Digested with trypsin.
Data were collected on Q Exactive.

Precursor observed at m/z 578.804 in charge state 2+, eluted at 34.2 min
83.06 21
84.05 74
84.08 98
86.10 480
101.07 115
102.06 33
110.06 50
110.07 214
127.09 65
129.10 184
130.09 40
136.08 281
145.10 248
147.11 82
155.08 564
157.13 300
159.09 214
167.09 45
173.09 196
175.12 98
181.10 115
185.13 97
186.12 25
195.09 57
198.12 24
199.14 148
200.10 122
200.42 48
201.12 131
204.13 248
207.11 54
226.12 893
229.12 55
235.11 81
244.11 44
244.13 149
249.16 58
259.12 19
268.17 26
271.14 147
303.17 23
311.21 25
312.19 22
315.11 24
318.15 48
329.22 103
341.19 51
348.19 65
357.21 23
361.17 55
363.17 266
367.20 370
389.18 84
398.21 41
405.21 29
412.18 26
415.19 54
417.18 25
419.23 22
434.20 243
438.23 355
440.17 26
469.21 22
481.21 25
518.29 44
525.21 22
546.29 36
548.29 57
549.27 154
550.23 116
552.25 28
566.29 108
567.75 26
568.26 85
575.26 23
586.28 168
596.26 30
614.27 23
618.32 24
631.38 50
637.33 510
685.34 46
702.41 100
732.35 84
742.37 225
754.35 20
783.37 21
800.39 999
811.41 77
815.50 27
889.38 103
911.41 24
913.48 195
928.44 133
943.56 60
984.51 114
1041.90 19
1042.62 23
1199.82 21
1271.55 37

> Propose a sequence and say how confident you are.
ATAIYAQAYGK - almost certain, 99%

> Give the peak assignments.
84.05 -> imm Q-NH3, 84.08 -> imm K-NH3, 86.10 -> imm L/I, 101.07 -> imm Q, 129.10 -> y1-H2O, 130.09 -> y1-NH3, 136.08 -> imm Y, 145.10 -> a2, 147.11 -> y1, 155.08 -> b2-H2O, 157.13 -> internal AI-CO, 173.09 -> b2, 185.13 -> internal AI, 186.12 -> y2-H2O, 200.10 -> internal AQ, 204.13 -> y2, 207.11 -> internal YA-CO, 226.12 -> b3-H2O, 235.11 -> internal YA, 244.13 -> b3, 271.14 -> internal AQA, 329.22 -> a4, 348.19 -> internal AIY, 357.21 -> b4, 363.17 -> internal YAQ, 367.20 -> y3, 419.23 -> internal AIYA, 434.20 -> internal YAQA, 438.23 -> y4, 549.27 -> y5-NH3, 566.29 -> y5, 637.33 -> y6, 783.37 -> y7-NH3, 800.39 -> y7, 913.48 -> y8, 984.51 -> y9

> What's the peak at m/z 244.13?
mz=244.13; ion=b3; description=the first 3 residues (ATA), charge 1+

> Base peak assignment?
mz=800.39; ion=y7; description=the last 7 residues (YAQAYGK), charge 1+

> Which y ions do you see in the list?
y1, y2, y3, y4, y5, y6, y7, y8 and y9.

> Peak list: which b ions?
b2, b3 and b4.